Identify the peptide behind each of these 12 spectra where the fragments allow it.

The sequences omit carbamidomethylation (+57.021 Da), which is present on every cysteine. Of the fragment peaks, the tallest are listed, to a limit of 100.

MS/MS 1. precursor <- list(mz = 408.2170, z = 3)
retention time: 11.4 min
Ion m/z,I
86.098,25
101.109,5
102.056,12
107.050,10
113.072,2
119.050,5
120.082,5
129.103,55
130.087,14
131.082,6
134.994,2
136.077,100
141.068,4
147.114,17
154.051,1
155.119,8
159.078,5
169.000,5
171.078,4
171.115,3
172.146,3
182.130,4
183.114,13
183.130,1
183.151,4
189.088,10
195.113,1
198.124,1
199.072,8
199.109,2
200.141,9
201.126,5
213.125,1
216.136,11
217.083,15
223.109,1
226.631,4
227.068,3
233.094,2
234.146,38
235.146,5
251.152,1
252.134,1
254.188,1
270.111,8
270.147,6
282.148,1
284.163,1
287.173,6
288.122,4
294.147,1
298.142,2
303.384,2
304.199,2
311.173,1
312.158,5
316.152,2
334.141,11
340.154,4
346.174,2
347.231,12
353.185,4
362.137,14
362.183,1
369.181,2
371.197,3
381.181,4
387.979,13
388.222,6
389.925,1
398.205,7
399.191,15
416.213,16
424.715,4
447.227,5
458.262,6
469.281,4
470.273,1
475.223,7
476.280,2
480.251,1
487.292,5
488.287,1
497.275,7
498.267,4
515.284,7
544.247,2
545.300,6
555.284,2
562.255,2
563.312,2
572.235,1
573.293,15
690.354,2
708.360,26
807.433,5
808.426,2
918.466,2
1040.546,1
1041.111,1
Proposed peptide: unknown
Measured neutral mass: 1221.629 Da

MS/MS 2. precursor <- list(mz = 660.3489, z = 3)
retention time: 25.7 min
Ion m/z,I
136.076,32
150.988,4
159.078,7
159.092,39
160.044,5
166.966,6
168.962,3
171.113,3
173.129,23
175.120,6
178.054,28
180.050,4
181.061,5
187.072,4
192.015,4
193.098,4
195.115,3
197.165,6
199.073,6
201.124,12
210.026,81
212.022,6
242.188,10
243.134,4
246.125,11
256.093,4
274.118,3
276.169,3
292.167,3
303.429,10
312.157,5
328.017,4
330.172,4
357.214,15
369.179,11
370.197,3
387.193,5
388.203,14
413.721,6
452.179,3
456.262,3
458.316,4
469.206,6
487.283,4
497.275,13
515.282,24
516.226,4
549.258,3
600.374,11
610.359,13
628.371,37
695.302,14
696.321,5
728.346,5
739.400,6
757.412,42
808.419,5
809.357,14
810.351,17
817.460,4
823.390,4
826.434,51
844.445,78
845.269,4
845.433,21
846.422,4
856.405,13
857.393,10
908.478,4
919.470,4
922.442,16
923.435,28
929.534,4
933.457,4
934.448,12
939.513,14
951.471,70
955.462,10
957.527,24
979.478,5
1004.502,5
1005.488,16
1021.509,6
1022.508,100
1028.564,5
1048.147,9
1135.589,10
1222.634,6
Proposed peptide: unassigned
Measured neutral mass: 1978.025 Da

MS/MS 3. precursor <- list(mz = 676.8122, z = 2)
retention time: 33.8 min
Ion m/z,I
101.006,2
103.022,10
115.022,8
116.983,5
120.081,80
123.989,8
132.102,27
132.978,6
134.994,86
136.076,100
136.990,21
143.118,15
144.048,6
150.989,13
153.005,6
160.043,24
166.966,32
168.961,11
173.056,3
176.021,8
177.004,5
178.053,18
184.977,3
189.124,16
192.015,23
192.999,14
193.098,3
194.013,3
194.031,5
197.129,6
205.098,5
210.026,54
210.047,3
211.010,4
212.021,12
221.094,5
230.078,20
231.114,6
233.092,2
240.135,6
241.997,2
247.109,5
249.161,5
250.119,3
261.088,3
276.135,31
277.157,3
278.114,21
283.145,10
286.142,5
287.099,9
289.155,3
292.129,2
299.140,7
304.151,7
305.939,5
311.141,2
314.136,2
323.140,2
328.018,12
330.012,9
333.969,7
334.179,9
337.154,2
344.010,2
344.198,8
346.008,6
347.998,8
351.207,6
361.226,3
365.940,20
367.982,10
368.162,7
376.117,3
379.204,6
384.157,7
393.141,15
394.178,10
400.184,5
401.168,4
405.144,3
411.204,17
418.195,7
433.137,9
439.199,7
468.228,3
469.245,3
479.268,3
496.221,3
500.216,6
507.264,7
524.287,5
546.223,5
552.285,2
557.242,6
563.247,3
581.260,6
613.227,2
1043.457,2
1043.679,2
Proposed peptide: AGFYLGYYNDGL
Reliability: 0.98
Modified residues: none
Formula: C65H85N13O19
Calculated monoisotopic mass: 1351.6085 Da
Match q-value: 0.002
Measured neutral mass: 1351.610 Da
Annotated peaks: 120.081 immonium F; 132.102 y1+; 136.076 immonium Y; 189.124 y2+; 276.135 b3+; 286.142 y3-H2O+; 287.099 internal-NDG; 304.151 y3+; 334.179 internal-YLG; 368.162 internal-GFY; 384.157 internal-GYY; 393.141 internal-YND; 400.184 y4-H2O+; 401.168 y4-NH3+; 411.204 a4+; 418.195 y4+; 439.199 b4+; 524.287 a5+; 552.285 b5+; 563.247 y5-H2O+; 581.260 y5+

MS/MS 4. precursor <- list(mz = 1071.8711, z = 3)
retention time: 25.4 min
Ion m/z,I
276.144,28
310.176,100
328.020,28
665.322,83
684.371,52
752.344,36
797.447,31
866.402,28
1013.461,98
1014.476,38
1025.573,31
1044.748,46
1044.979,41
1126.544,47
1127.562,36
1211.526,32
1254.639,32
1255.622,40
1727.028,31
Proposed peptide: VVGNDKALEVGNADDVLTM[Oxidation]KIFNSPEEYK isolated at M+2
Reliability: 0.90
Modified residues: oxidation on M19
Formula: C140H223N35O49S
Calculated monoisotopic mass: 3210.5755 Da
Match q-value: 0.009
Measured neutral mass: 3212.591 Da (M+2 peak)
Annotated peaks: 310.176 y2+; 665.322 y5+; 684.371 b7+; 752.344 y6+; 797.447 b8+; 866.402 y7+; 1013.461 y8+; 1025.573 b10+; 1126.544 y9+; 1254.639 y10+; 1255.622 y22-H2O++

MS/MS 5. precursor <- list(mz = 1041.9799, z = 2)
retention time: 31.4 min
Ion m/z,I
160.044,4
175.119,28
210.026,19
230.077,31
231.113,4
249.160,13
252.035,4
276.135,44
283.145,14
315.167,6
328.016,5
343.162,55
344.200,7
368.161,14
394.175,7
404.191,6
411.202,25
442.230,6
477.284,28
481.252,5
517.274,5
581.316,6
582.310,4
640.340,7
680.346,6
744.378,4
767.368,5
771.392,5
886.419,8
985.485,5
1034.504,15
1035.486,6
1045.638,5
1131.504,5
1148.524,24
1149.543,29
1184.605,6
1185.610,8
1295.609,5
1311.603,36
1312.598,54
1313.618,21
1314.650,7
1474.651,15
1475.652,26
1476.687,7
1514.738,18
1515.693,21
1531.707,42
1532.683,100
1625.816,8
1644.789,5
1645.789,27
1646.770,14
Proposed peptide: AGFYLGYYND[Dehydrated]GLSYLNDR
Reliability: 0.85
Modified residues: dehydration on D10
Formula: C97H131N23O29
Calculated monoisotopic mass: 2081.9483 Da
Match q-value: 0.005
Measured neutral mass: 2081.945 Da
Annotated peaks: 175.119 y1+; 276.135 b3+; 343.162 internal-LND; 368.161 internal-GFY; 404.191 y3+; 517.274 y4+; 680.346 y5+; 767.368 y6+; 1034.504 y9+; 1131.504 y10-NH3+; 1148.524 y10+; 1311.603 y11+; 1312.598 y11+ iso1; 1474.651 y12+; 1475.652 y12+ iso1; 1531.707 y13+; 1644.789 y14+

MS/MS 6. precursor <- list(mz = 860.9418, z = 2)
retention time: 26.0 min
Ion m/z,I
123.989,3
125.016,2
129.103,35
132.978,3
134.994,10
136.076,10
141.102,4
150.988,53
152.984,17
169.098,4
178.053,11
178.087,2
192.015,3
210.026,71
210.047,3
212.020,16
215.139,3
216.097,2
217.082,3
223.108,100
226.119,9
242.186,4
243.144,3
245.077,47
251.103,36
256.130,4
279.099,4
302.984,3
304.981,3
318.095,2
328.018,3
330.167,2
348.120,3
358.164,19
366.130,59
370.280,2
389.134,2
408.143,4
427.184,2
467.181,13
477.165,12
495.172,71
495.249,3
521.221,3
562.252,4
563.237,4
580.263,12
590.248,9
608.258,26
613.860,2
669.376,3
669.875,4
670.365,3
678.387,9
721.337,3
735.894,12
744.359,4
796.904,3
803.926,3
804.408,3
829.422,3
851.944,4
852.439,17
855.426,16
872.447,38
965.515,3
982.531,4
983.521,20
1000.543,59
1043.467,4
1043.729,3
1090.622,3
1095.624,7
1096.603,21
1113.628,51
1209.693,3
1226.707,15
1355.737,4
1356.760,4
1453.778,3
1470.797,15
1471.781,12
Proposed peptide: none found
Measured neutral mass: 1719.869 Da

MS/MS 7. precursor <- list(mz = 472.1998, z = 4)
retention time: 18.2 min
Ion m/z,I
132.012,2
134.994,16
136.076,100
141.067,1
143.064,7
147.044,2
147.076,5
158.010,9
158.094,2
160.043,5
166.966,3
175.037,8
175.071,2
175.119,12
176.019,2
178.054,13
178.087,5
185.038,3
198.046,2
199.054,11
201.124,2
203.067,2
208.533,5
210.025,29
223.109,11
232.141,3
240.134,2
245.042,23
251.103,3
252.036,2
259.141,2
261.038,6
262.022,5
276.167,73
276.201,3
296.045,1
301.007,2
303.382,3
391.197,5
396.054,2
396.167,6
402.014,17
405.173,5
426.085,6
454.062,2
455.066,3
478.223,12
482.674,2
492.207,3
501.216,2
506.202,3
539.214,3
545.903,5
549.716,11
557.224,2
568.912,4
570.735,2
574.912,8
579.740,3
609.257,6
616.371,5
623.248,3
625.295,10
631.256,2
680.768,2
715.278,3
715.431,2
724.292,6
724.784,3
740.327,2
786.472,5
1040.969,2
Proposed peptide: YSSDEKVLGEDFSDTR, carrying a calcium ion in place of two protons (+37.947 Da) at an undetermined site
Reliability: 0.90
Measured neutral mass: 1884.770 Da
Annotated peaks: 136.076 immonium Y; 147.076 internal-SS-CO; 158.094 y1-NH3+; 175.071 internal-SS; 175.119 y1+; 203.067 internal-SD; 223.109 a2+; 251.103 b2+; 259.141 y2-NH3+; 276.167 y2+; 391.197 y3+; 478.223 y4+; 482.674 y8++; 539.214 y9++; 545.903 y14+++; 574.912 y15+++; 579.740 y10-H2O++; 625.295 y5+; 631.256 b11++; 740.327 y6+

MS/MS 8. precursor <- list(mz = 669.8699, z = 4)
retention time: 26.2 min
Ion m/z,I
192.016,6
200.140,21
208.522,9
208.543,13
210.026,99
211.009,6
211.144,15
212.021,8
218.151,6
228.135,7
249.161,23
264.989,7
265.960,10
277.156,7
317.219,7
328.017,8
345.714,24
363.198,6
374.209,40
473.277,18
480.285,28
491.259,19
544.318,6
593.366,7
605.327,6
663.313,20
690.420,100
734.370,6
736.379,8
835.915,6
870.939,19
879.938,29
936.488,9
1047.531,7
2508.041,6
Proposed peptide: LYEKAEKILMHDESAIIPIYVAK isolated at M+2
Reliability: 0.99
Modified residues: none
Formula: C124H200N28O35S
Calculated monoisotopic mass: 2673.4452 Da
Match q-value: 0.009
Measured neutral mass: 2675.450 Da (M+2 peak)
Annotated peaks: 200.140 y2-H2O+; 211.144 internal-IP; 218.151 y2+; 249.161 a2+; 277.156 b2+; 317.219 y3+; 345.714 y6++; 374.209 internal-PIY; 473.277 internal-PIYV; 480.285 y4+; 491.259 b12+++; 544.318 internal-PIYVA; 593.366 y5+; 605.327 b5+; 690.420 y6+; 734.370 b6+; 736.379 b12++; 835.915 b14-NH3++; 870.939 b15-H2O++; 879.938 b15++; 936.488 b16++

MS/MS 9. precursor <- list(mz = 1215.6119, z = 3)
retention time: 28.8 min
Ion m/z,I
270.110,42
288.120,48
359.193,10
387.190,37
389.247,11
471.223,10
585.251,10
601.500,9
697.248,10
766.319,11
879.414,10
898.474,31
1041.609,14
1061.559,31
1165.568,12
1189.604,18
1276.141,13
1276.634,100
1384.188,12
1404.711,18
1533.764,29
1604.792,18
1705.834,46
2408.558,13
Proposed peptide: ASEVYSEISKAASLTNTSVTAEKSQYFNTFTLR isolated at M+1
Reliability: 0.75
Could also be: ASEVYSEISKAASLTN[Deamidated]TSVTAEKSQYFNTFTLR - 0.15
Measured neutral mass: 3643.814 Da (M+1 peak)
Annotated peaks for the first candidate: 270.110 b3-H2O+; 288.120 b3+; 359.193 a4+; 387.190 b4+; 389.247 y3+; 766.319 b7+; 879.414 b8+; 898.474 y7+; 1061.559 y8+; 1165.568 b11+; 1189.604 y9+; 1276.634 y10+; 1404.711 y11+; 1533.764 y12+; 1604.792 y13+; 1705.834 y14+

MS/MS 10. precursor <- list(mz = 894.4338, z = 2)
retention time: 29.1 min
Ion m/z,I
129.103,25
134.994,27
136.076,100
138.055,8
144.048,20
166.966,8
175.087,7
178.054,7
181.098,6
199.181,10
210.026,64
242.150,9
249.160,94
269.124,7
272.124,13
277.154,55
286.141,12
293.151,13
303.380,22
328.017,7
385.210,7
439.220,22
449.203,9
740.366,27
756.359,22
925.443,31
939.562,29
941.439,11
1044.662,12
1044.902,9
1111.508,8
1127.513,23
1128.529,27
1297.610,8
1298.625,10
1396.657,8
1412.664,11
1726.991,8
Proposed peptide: YLVDGLW[Oxidation]GQGPFYEK
Reliability: 0.70
Measured neutral mass: 1786.853 Da
Annotated peaks: 129.103 y1-H2O+; 136.076 immonium Y; 249.160 a2+; 272.124 internal-VDG; 277.154 b2+; 286.141 internal-DGL; 385.210 internal-LVDG; 439.220 y3+; 740.366 y6+; 756.359 y13++; 925.443 y8+; 1127.513 y9+; 1297.610 y11+; 1412.664 y12+

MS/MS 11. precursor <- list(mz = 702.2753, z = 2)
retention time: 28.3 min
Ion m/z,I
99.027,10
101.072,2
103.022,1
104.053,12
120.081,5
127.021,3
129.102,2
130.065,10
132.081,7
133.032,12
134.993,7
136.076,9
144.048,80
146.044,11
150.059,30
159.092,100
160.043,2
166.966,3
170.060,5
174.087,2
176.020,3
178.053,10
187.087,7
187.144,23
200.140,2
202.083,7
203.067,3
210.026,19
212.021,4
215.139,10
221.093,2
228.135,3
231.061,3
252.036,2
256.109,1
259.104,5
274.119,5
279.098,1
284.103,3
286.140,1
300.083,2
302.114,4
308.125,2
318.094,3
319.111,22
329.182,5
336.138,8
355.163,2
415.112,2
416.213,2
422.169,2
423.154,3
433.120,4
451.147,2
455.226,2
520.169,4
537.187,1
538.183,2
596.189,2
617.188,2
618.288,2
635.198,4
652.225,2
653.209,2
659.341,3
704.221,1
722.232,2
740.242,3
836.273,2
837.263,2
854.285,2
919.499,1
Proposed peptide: TLNSGYDDSDWM
Reliability: 0.75
Measured neutral mass: 1402.536 Da
Annotated peaks: 104.053 immonium M; 136.076 immonium Y; 150.059 y1+; 159.092 immonium W; 187.144 a2+; 215.139 b2+; 259.104 internal-NSG; 300.083 internal-DDS-H2O; 308.125 internal-SGY; 318.094 internal-DDS; 329.182 b3+; 336.138 y2+; 416.213 b4+; 422.169 internal-NSGY; 423.154 internal-SGYD; 433.120 internal-DDSD; 451.147 internal-GYDD; 455.226 b5-H2O+; 618.288 b6-H2O+

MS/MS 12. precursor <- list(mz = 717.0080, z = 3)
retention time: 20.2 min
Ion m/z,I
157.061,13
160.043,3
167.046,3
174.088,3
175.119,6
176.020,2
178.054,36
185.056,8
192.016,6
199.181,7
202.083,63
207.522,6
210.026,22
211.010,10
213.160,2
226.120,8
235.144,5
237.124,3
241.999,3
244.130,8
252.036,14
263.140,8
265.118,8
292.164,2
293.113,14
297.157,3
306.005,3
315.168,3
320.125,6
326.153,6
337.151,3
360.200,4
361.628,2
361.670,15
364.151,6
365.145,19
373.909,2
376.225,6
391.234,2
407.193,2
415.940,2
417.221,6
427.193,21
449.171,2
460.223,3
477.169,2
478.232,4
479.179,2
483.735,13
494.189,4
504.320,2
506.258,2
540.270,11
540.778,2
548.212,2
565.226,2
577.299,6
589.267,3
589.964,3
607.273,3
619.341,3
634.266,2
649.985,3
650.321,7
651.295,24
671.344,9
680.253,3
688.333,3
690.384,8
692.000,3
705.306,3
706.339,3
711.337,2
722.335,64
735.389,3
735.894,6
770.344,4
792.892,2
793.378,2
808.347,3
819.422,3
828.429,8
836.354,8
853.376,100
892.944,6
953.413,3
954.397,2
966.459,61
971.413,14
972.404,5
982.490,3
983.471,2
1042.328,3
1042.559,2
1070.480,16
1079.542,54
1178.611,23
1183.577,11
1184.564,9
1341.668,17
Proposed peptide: SNYEADKYVLIMAN[Ammonia-loss]HGGGAR
Reliability: 0.75
Measured neutral mass: 2148.002 Da
Annotated peaks: 174.088 a2+; 175.119 y1+; 185.056 b2-NH3+; 202.083 b2+; 213.160 internal-VL; 235.144 internal-YV-CO; 244.130 internal-DK; 263.140 internal-YV; 265.118 internal-YE-CO; 292.164 internal-KY; 293.113 internal-YE; 315.168 internal-ADK; 326.153 y7++; 337.151 a3+; 360.200 y4+; 361.670 y8++; 364.151 internal-YEA; 365.145 b3+; 376.225 internal-YVL; 391.234 internal-KYV; 407.193 internal-DKY; 417.221 y5+; 427.193 y9++; 478.232 internal-ADKY; 479.179 internal-YEAD; 483.735 y10++; 494.189 b4+; 504.320 internal-KYVL; 540.270 y11++; 565.226 b5+; 634.266 y7-NH3+; 649.985 y18+++; 650.321 y18+++ iso1; 651.295 y7+; 671.344 y13++; 680.253 b6+; 705.306 y8-NH3+; 711.337 parent-NH3+++; 722.335 y8+; 735.389 y14++; 808.347 b7+; 819.422 y16-H2O++; 828.429 y16++; 836.354 y9-NH3+; 853.376 y9+; 892.944 y17++; 966.459 y10+; 971.413 b8+; 1070.480 b9+; 1079.542 y11+; 1178.611 y12+; 1183.577 b10+; 1341.668 y13+

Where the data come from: The peptides come from proteins digested with trypsin. Setup: Q Exactive HF, HCD.